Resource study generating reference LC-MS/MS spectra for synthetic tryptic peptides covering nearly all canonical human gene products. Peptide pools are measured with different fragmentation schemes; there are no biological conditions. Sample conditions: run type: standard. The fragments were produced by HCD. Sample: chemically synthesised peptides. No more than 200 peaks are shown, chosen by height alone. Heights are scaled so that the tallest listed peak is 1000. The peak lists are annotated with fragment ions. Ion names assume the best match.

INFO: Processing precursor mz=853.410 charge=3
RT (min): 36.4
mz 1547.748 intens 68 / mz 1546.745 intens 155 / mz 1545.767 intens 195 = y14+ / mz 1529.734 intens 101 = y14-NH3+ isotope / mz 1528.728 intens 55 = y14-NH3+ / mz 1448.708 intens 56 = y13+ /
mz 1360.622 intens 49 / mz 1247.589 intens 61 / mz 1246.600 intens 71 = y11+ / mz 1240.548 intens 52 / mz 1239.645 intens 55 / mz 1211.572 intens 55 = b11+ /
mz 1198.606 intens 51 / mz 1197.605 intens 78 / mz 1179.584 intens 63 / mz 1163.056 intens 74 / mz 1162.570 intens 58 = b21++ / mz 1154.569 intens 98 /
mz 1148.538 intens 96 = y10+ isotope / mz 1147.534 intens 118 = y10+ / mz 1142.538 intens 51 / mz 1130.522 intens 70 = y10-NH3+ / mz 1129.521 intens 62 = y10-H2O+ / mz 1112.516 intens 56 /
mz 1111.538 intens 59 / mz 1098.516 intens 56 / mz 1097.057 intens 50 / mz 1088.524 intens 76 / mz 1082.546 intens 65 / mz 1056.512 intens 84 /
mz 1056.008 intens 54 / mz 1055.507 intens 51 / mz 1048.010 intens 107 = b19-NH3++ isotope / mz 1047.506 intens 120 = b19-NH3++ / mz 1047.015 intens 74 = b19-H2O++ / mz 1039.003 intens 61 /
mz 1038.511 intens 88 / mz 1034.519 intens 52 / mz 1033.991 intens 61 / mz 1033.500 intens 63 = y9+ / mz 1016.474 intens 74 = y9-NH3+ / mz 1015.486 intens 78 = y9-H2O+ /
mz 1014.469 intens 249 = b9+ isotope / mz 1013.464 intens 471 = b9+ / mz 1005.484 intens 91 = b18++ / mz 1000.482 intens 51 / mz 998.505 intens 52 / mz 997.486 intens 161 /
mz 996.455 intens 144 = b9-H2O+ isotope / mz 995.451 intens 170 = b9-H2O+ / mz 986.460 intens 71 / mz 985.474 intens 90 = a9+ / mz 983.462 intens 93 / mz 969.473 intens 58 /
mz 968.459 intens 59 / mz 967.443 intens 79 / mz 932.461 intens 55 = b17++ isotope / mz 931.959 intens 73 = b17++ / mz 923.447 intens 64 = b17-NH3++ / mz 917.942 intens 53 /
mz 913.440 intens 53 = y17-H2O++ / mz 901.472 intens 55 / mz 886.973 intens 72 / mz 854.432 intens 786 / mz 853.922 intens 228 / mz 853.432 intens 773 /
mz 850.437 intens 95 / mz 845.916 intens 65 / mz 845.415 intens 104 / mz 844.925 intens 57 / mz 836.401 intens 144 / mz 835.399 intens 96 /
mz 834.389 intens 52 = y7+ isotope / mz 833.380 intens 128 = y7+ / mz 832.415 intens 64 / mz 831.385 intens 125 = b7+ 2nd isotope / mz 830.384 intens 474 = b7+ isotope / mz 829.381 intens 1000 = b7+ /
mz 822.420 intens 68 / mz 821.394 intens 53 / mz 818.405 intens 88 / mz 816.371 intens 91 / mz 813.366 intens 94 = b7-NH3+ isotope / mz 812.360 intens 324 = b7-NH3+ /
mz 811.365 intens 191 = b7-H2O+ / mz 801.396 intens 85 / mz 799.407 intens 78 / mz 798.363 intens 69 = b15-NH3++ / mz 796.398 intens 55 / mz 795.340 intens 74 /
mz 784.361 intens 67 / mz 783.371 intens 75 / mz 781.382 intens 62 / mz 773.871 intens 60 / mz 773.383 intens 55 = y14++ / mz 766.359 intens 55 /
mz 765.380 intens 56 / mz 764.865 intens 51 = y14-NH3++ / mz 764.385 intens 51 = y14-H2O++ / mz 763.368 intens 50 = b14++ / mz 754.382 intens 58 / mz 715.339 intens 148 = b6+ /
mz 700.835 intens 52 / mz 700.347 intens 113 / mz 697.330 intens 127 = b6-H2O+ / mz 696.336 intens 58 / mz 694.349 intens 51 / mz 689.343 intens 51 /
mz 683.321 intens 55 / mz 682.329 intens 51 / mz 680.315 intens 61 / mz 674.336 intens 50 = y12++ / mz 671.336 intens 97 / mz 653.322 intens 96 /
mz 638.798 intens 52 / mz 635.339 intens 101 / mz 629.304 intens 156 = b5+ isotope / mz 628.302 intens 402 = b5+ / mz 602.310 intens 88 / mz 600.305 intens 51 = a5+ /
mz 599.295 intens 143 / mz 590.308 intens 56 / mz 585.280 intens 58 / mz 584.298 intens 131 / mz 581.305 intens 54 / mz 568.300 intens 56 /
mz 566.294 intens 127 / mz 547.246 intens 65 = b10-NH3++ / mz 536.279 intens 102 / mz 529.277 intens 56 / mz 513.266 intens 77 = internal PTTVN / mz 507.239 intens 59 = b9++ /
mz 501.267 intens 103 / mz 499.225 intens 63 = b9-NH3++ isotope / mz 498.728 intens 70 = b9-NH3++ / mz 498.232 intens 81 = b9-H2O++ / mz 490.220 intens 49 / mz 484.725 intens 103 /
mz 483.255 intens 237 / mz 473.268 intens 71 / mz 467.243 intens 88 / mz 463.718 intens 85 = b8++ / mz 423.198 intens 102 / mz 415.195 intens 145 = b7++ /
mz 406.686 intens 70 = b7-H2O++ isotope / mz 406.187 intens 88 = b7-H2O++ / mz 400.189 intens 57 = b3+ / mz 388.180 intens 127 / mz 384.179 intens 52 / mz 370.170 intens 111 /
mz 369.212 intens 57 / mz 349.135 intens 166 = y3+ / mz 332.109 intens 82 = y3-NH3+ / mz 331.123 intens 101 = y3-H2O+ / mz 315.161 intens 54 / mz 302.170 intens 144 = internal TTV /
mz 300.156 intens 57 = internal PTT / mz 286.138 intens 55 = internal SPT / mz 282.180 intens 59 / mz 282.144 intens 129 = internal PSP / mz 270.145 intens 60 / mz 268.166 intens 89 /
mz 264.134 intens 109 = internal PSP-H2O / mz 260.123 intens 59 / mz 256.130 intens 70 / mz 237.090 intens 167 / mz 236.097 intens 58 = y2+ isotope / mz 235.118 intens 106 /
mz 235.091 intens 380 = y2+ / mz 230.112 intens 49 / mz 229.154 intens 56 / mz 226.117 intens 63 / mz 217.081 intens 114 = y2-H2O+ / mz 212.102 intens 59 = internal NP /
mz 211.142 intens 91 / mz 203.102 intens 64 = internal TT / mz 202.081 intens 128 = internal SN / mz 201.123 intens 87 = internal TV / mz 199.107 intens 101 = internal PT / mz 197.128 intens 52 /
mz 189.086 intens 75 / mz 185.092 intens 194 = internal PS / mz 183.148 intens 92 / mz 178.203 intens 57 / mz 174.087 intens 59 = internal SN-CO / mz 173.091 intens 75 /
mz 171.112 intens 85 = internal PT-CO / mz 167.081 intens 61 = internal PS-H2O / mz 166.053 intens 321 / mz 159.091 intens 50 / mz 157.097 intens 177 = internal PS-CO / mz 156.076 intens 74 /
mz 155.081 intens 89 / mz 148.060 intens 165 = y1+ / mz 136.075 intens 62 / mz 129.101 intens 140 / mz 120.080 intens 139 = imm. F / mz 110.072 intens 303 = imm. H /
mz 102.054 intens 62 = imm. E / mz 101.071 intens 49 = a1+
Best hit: QRDLDSNPSPTTVNSLHFTVNSE
Reliability: almost certain, 98%
Formula: C107H168N32O41; Monoisotopic mass: 2557.2045 Da; Bond coverage: 17 of 22; Neutral mass: 2557.208 Da; Order taken from the database: Q1-D3, L4-D5, S15-L16, T19-V20